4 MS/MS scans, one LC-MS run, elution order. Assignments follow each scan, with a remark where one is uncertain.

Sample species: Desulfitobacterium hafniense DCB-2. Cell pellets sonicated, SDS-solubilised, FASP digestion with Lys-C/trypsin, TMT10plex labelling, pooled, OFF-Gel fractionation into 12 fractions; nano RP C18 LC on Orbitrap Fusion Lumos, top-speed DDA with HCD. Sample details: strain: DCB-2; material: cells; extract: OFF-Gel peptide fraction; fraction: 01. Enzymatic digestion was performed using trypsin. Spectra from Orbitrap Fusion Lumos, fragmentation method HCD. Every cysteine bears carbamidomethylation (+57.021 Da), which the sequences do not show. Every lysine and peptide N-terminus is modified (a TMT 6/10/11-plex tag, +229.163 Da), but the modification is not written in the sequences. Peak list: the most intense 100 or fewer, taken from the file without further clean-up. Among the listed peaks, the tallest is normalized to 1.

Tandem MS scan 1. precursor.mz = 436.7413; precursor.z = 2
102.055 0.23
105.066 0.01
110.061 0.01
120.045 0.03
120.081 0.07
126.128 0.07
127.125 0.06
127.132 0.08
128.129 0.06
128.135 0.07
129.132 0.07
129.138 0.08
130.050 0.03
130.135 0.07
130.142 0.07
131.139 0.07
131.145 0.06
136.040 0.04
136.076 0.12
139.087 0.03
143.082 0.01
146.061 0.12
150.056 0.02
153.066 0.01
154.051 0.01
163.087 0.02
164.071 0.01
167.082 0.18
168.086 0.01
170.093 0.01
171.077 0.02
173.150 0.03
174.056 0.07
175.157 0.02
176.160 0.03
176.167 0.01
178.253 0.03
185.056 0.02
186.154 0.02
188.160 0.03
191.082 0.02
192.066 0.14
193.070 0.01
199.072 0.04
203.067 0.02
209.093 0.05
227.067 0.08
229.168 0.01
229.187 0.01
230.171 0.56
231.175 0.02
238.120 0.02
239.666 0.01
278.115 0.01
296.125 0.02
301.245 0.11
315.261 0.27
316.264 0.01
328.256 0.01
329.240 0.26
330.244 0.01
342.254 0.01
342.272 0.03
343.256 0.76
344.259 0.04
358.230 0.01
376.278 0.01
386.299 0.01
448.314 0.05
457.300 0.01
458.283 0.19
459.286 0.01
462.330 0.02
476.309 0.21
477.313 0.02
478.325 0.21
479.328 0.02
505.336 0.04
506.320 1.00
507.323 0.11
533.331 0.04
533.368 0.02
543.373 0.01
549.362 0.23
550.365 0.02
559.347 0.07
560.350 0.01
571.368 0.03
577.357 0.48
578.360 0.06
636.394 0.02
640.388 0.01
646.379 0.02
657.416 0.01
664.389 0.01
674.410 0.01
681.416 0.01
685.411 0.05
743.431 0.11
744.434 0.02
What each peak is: no assignments
Ranking: no confident match

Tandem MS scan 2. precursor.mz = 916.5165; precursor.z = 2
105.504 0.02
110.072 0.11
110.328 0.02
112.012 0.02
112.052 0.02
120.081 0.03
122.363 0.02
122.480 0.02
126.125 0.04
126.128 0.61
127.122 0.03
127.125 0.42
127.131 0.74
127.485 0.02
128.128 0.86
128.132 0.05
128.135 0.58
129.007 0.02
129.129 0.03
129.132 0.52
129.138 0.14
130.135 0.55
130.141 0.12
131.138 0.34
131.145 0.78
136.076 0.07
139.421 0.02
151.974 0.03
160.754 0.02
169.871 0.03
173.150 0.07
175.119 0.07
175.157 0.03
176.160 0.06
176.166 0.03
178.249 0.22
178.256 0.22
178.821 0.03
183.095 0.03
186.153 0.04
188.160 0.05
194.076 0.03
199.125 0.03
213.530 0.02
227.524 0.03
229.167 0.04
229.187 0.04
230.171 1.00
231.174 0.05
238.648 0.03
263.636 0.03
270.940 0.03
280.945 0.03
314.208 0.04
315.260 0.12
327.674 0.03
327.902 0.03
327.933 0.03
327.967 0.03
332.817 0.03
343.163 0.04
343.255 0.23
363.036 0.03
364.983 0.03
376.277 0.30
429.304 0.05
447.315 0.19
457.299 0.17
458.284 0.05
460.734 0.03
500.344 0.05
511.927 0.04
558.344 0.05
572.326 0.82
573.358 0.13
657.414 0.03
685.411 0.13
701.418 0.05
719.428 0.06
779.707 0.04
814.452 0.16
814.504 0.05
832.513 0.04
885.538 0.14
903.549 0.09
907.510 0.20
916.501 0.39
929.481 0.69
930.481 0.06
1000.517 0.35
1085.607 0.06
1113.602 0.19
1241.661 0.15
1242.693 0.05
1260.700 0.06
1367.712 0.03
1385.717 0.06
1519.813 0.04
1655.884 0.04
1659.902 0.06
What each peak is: no assignments
Ranking: no confident match

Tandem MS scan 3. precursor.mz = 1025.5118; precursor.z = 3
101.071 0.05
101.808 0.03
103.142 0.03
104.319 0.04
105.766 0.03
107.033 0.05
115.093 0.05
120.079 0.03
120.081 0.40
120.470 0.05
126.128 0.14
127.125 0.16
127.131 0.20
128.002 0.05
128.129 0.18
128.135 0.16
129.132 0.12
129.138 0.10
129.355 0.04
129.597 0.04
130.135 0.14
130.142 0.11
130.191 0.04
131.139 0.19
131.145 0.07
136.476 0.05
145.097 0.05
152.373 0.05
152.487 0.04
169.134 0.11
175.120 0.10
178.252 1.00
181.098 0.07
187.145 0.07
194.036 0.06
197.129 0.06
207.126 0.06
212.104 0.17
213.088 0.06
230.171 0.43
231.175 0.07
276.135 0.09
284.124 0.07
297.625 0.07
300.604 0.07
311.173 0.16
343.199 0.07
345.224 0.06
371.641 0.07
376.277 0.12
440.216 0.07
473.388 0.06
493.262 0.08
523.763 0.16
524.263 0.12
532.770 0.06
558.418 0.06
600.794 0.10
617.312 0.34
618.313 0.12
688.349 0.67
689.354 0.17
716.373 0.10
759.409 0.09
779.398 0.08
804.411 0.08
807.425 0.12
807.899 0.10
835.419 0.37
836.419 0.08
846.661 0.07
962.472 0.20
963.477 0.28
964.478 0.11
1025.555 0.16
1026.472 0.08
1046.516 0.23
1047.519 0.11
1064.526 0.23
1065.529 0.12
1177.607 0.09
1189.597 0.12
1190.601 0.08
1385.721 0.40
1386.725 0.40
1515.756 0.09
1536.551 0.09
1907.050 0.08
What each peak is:
175.120: y(1) +R
345.224: y(3) +VA
716.373: y(6) +NQE
617.312: b(4)
688.349: b(5) +A
835.419: b(6) +F
963.477: b(7) +Q
1064.526: b(8) +T
1177.607: b(9) +I
962.472: y(8)-CH4SO
1189.597: y(10)-CH4SO
1385.721: y(12)-CH4SO
1046.516: b(8)-H2O
807.425: a(6)
311.173: int(PVN)
343.199: int(QTI)
440.216: int(EPVN)
101.071: imm(Q)
120.081: imm(F)
230.171: whole tag
126.128: reporter
127.125: reporter
127.131: reporter
128.129: reporter
128.135: reporter
129.132: reporter
129.138: reporter
130.135: reporter
130.142: reporter
131.139: reporter
131.145: reporter
231.175: whole tag iso1
618.313: b(4) iso1
689.354: b(5) iso1
836.419: b(6) iso1
964.478: b(7) iso1
1047.519: b(8)-H2O iso1
1065.529: b(8) iso1
1190.601: y(10)-CH4SO iso1
1386.725: y(12)-CH4SO iso1
Ranking:
1. SNADAFQTIFTAEPVNIYM[Oxidation]NQEVAR (90%)

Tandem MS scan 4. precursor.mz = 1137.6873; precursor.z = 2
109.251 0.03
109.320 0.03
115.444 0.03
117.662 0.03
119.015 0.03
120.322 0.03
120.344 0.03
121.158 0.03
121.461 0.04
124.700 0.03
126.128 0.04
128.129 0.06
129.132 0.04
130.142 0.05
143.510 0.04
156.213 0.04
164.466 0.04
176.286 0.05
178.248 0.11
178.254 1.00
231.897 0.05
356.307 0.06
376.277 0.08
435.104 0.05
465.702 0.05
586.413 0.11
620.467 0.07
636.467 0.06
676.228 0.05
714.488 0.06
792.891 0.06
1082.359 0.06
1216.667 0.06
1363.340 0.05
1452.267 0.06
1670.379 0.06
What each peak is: no assignments
Ranking: no reliable match